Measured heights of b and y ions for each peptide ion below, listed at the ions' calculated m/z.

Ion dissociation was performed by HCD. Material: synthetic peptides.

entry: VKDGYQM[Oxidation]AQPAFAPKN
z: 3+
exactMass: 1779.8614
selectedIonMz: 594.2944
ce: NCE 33
peaks:
  133.0608: 16.00  # y1
  228.1707: 11.00  # b2
  261.1557: 11.00  # y2
  343.1976: 4.00  # b3
  346.1741: 9.00  # b6^2
  358.2085: 100.00  # y3
  372.7056: 29.00  # y7^2
  400.2191: 2.00  # b4
  419.6918: 17.00  # b7^2
  429.2456: 22.00  # y4
  455.2104: 7.00  # b8^2
  519.2397: 4.00  # b9^2
  563.2824: 3.00  # b5
  576.3140: 24.00  # y5
  647.3511: 12.00  # y6
  691.3409: 16.00  # b6
  744.4039: 100.00  # y7
  838.3763: 11.00  # b7
  909.4135: 14.00  # b8
  943.4996: 4.00  # y9
  1037.4720: 9.00  # b9

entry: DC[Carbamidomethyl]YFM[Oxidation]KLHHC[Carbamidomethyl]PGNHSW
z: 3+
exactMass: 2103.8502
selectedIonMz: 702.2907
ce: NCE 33
peaks:
  205.0972: 45.00  # y1
  276.0649: 100.00  # b2
  292.1292: 38.99  # y2
  429.1881: 12.00  # y3
  439.1282: 22.00  # b3
  497.7010: 12.00  # y8^2
  566.2305: 16.00  # y9^2
  586.1966: 4.00  # b4
  600.2525: 5.00  # y5
  622.7725: 5.00  # y10^2
  624.7681: 4.00  # b9^2
  686.8200: 6.00  # y11^2
  697.3052: 43.99  # y6
  704.7834: 9.00  # b10^2
  760.3377: 8.00  # y12^2
  781.8205: 7.00  # b12^2
  833.8719: 13.00  # y13^2
  838.8420: 31.01  # b13^2
  857.3359: 15.00  # y7
  907.3714: 7.00  # b14^2
  915.4036: 11.00  # y14^2
  974.4110: 6.00  # b7
  994.3948: 10.00  # y8
  995.4189: 3.00  # y15^2
  1111.4700: 5.00  # b8
  1131.4537: 3.00  # y9

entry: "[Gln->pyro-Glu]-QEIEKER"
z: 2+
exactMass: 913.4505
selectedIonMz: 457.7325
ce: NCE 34
peaks:
  175.1190: 48.00  # y1
  241.0819: 14.00  # b2
  281.1532: 5.00  # y4^2
  304.1616: 35.01  # y2
  337.6952: 27.00  # y5^2
  354.1660: 12.00  # b3
  402.2165: 2.00  # y6^2
  432.2565: 79.98  # y3
  561.2991: 100.00  # y4
  611.3035: 2.00  # b5
  740.3461: 3.00  # b6

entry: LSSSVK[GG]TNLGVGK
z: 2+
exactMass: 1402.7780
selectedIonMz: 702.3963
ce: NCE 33
peaks:
  147.1128: 18.01  # y1
  201.1234: 26.00  # b2
  204.1343: 75.00  # y2
  303.2027: 15.00  # y3
  360.2242: 40.99  # y4
  375.1874: 5.00  # b4
  465.7720: 22.00  # y8^2
  473.3082: 18.01  # y5
  474.2558: 5.00  # b5
  515.3062: 25.00  # y9^2
  558.8222: 13.00  # y10^2
  587.3511: 30.00  # y6
  602.3382: 18.99  # y11^2
  645.8542: 23.00  # y12^2
  688.3988: 91.02  # y7
  716.3937: 9.00  # b6
  930.5367: 100.00  # y8
  1029.6051: 22.00  # y9
  1116.6372: 26.00  # y10
  1200.6583: 5.00  # b11
  1203.6692: 21.00  # y11
  1290.7012: 11.00  # y12

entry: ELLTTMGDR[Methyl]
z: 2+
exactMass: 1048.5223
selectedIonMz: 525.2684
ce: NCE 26
peaks:
  189.1346: 10.00  # y1
  243.1339: 49.00  # b2
  297.1392: 3.00  # y5^2
  347.6631: 5.00  # y6^2
  356.2180: 9.00  # b3
  361.1830: 33.01  # y3
  404.2051: 6.00  # y7^2
  457.2657: 4.00  # b4
  492.2235: 41.99  # y4
  593.2712: 73.00  # y5
  694.3188: 100.00  # y6
  807.4029: 62.99  # y7

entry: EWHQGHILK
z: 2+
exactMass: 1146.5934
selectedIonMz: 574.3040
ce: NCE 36
peaks:
  147.1128: 100.00  # y1
  260.1969: 79.00  # y2
  316.1292: 2.00  # b2
  373.2809: 21.00  # y3
  388.1672: 34.01  # b6^2
  416.7430: 62.01  # y7^2
  444.7092: 10.00  # b7^2
  453.1881: 48.00  # b3
  509.7827: 7.00  # y8^2
  567.3613: 50.98  # y5
  581.2466: 11.00  # b4
  638.2681: 15.00  # b5
  695.4199: 46.00  # y6
  775.3270: 68.02  # b6
  832.4788: 52.00  # y7
  888.4111: 18.01  # b7
  1001.4952: 6.00  # b8

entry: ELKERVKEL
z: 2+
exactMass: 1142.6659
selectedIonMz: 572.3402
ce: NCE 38
peaks:
  132.1019: 22.00  # y1
  243.1339: 40.99  # b2
  442.2716: 20.00  # b7^2
  451.2769: 25.00  # y7^2
  506.7929: 54.00  # b8^2
  507.8189: 22.00  # y8^2
  644.4090: 24.00  # y5
  755.4410: 26.00  # b6
  773.4516: 66.02  # y6
  901.5466: 100.00  # y7

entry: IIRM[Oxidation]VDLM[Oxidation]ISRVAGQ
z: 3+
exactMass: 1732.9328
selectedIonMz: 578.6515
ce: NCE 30
peaks:
  147.0764: 26.00  # y1
  204.0979: 23.00  # y2
  227.1754: 7.00  # b2
  265.6596: 1.00  # b4^2
  275.1350: 5.00  # y3
  315.1938: 1.00  # b5^2
  365.7140: 4.00  # y7^2
  372.7073: 32.01  # b6^2
  374.2034: 3.00  # y4
  383.2765: 3.00  # b3
  429.2493: 11.00  # b7^2
  439.2317: 6.00  # y8^2
  495.7737: 4.00  # y9^2
  502.7670: 13.00  # b8^2
  530.3119: 17.00  # b4
  617.3365: 81.01  # y6
  629.3803: 6.00  # b5
  680.8756: 11.00  # b11^2
  730.4206: 100.00  # y7
  744.4073: 60.99  # b6
  754.3896: 20.00  # y13^2
  765.9283: 30.00  # b13^2
  794.4391: 25.00  # b14^2
  810.9316: 6.00  # y14^2
  857.4913: 37.01  # b7
  877.4560: 18.01  # y8
  990.5401: 3.00  # y9
  1004.5267: 14.00  # b8

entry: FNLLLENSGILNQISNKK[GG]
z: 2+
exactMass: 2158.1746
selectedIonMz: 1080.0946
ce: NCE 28
peaks:
  261.1557: 4.00  # y1
  262.1186: 56.98  # b2
  375.2027: 100.00  # b3
  389.2507: 18.99  # y2
  488.2867: 56.98  # b4
  503.2936: 18.01  # y3
  590.3256: 77.00  # y4
  601.3708: 21.00  # b5
  703.4097: 23.00  # y5
  730.4134: 17.00  # b6
  779.9128: 4.00  # y13^2
  831.4683: 18.01  # y6
  836.4548: 12.00  # y14^2
  844.4564: 10.00  # b7
  892.9969: 12.00  # y15^2
  931.4883: 12.00  # b8
  945.5112: 54.98  # y7
  949.5389: 13.00  # y16^2
  950.0204: 18.01  # b17^2
  988.5098: 9.00  # b9
  1006.5604: 7.00  # y17^2
  1058.5953: 70.02  # y8
  1101.5939: 12.00  # b10
  1171.6793: 14.00  # y9
  1214.6780: 7.00  # b11
  1228.7008: 46.00  # y10
  1315.7328: 43.99  # y11
  1429.7758: 58.01  # y12
  1456.7794: 6.00  # b13
  1558.8184: 50.98  # y13
  1569.8635: 5.00  # b14
  1671.9025: 38.99  # y14

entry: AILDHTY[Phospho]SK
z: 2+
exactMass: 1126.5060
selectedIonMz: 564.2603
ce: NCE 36
peaks:
  147.1128: 15.00  # y1
  185.1284: 81.98  # b2
  234.1448: 22.00  # y2
  298.2125: 4.00  # b3
  358.1442: 54.98  # y5^2
  413.2395: 2.00  # b4
  415.6577: 37.01  # y6^2
  472.1997: 56.98  # y7^2
  477.1745: 54.00  # y3
  528.7417: 16.00  # y8^2
  550.2984: 6.00  # b5
  578.2222: 100.00  # y4
  651.3461: 5.00  # b6
  715.2811: 81.01  # y5
  830.3080: 62.99  # y6
  894.3757: 3.00  # b7
  943.3921: 66.02  # y7
  981.4077: 2.00  # b8
  1056.4762: 2.00  # y8

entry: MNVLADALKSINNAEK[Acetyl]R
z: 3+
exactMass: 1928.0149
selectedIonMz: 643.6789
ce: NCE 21
peaks:
  246.0907: 49.00  # b2
  345.1591: 39.99  # b3
  387.1987: 3.00  # y6^2
  458.2432: 9.00  # b4
  474.2671: 3.00  # y3
  529.2803: 3.00  # b5
  551.3042: 8.00  # y9^2
  607.8462: 9.00  # y10^2
  643.3647: 40.99  # y11^2
  644.3073: 39.99  # b6
  700.8782: 36.01  # y12^2
  728.3848: 4.00  # b14^2
  736.3968: 72.02  # y13^2
  773.3900: 8.00  # y6
  792.9388: 100.00  # y14^2
  842.4730: 52.00  # y15^2
  899.4945: 25.00  # y16^2
  973.5062: 2.00  # y8

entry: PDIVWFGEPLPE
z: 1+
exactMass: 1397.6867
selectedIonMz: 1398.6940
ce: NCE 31
peaks:
  213.0870: 37.01  # b2
  245.1132: 100.00  # y2
  326.1711: 99.02  # b3
  358.1973: 5.00  # y3
  425.2395: 75.98  # b4
  455.2500: 25.00  # y4
  611.3188: 56.01  # b5
  758.3872: 42.99  # b6
  815.4086: 18.99  # b7
  944.4512: 32.01  # b8
  974.4618: 5.00  # y8
  1041.5040: 8.00  # b9
  1154.5880: 7.00  # b10